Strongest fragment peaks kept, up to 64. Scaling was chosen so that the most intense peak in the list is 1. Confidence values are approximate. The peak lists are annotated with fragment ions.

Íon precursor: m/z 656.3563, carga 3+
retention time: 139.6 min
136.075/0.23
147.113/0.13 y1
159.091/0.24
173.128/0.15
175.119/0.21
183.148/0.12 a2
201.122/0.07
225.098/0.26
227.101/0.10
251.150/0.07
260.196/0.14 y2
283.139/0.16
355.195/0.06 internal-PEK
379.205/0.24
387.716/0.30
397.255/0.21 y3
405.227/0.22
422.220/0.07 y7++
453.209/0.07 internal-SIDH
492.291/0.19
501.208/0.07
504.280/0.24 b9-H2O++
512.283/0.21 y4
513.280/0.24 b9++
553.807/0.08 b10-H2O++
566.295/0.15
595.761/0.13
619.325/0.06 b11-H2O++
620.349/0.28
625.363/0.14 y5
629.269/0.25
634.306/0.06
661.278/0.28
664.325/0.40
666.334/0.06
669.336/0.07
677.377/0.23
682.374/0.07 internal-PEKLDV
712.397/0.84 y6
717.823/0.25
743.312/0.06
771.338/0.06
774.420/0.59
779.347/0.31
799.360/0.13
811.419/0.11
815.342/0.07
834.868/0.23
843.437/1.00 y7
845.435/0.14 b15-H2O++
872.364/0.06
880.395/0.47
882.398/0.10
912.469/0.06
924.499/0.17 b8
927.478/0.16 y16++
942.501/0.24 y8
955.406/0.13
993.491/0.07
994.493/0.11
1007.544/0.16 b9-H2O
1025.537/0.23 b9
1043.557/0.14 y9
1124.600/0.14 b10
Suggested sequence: LPEKLDVETVMSIDHLK - 0.99
Mods: none; Mass error: +1.3 ppm; Matched intensity: 41%; Backbone bonds with an ion: 10 of 16; Source protein: Protein TASOR (TASOR, Q9UK61); Position in protein: 387-403; Taxon: Homo sapiens

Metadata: The specimen is from Homo sapiens. For digestion, trypsin was used. Fragmented using HCD.